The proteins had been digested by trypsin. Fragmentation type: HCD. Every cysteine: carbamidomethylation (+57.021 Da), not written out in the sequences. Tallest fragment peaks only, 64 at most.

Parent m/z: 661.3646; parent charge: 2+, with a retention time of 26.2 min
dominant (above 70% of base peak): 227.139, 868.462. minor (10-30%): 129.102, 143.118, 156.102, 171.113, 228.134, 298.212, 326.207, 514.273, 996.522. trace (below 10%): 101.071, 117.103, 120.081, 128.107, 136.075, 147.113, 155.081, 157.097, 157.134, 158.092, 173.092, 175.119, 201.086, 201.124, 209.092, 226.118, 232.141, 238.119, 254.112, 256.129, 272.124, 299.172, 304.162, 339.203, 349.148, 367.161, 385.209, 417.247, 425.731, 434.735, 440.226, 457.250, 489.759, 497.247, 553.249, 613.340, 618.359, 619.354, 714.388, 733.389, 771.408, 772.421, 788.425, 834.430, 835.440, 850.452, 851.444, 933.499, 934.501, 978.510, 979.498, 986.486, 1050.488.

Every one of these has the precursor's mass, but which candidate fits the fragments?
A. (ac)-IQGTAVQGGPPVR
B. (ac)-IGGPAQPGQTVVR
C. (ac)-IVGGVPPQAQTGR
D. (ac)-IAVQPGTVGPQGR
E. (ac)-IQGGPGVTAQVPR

Option D, (ac)-IAVQPGTVGPQGR. b and y ions matched in the spectrum: 2 for A, 2 for B, 3 for C, 13 for D and 2 for E.

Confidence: 99%
Annotation:
ion	m/z
imm(Q)	101.071
a1	128.107
int. VG-CO	129.102
int. AV-CO	143.118
int. PG	155.081
b1	156.102
int. VG	157.097
y1-NH3	158.092
int. AV	171.113
y1	175.119
int. TV	201.124
int. QP	226.118
b2	227.139
int. VQ	228.134
y2	232.141
int. PGT-H2O	238.119
int. PGT	256.129
a3	298.212
int. AVQ	299.172
b3	326.207
y9-H2O 2+	425.731
y9 2+	434.735
y4-NH3	440.226
y4	457.250
y10-H2O 2+	489.759
y5-NH3	497.247
y5	514.273
y6	613.340
y7	714.388
y8	771.408
y9-H2O	850.452
y9	868.462
y10-H2O	978.510
y10-NH3	979.498
y10	996.522